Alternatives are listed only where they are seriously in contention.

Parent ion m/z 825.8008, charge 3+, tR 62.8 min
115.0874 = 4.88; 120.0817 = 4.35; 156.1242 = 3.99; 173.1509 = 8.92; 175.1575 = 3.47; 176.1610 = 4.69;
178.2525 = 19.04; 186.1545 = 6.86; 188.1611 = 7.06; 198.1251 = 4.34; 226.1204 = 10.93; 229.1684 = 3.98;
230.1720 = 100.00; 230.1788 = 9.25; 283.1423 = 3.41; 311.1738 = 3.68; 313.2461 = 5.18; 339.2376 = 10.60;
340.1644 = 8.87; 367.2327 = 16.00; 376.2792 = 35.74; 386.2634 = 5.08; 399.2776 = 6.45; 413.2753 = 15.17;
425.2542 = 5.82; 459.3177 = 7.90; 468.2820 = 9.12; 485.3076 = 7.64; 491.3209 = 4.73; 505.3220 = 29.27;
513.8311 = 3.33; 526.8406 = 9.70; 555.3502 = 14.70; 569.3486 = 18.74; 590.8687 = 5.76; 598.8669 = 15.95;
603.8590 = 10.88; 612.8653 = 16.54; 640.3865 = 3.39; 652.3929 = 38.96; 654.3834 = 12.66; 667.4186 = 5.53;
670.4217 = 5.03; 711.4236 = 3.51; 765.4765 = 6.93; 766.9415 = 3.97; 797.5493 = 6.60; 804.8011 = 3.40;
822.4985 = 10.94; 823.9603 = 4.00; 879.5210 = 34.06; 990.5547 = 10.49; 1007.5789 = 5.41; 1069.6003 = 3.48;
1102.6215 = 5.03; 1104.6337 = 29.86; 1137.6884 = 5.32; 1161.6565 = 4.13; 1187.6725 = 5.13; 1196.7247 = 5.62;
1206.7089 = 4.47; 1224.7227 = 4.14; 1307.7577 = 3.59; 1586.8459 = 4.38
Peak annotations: 120.08 [immonium F], 198.13 [int. PQ-CO], 226.12 [int. PQ], 230.17 [cleaved tag], 283.14 [int. PQG], 339.24 [a1], 340.16 [int. PQGG], 367.23 [b1], 376.28 [y1], 413.28 [b3++], 459.32 [int. TK(tmt)], 468.28 [b2], 505.32 [y2], 569.35 [b6++], 603.86 [b7-H2O++], 612.87 [b7++], 652.39 [y3], 765.48 [y4], 797.55 [a3], 822.50 [y5], 879.52 [y6], 990.55 [y7-NH3], 1007.58 [y7], 1104.63 [y8], 1137.69 [b6], 1187.67 [y9-CH4SO], 1196.72 [a7], 1206.71 [b7-H2O], 1224.72 [b7], 1307.76 [b8-CH4SO], 1586.85 [y13-CH4SO]
Rank 1: (tmt)-HTK(tmt)PSQSM(ox)PQGGIFEK(tmt)
Reliability: 0.99
Modifications: a TMT 6/10/11-plex tag on the N-terminus, a TMT 6/10/11-plex tag on K3, oxidation on M8 and a TMT 6/10/11-plex tag on K16 | Cleavages seen: 13 of 15 | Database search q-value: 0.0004 | Protein: Large ribosomal subunit protein uL24 (rplX, Q250M1) | Residues: 51-66 | Taxon: Desulfitobacterium hafniense | Residues whose order the peaks leave open: P4-Q6

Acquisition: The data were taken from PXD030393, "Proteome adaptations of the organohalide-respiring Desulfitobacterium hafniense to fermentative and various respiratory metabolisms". Sample: Desulfitobacterium hafniense DCB-2. Sample details: strain: DCB-2; material: cells; extract: OFF-Gel peptide fraction; fraction: 12. Proteins were cut into peptides with trypsin. Data were collected with HCD fragmentation on Orbitrap Fusion Lumos.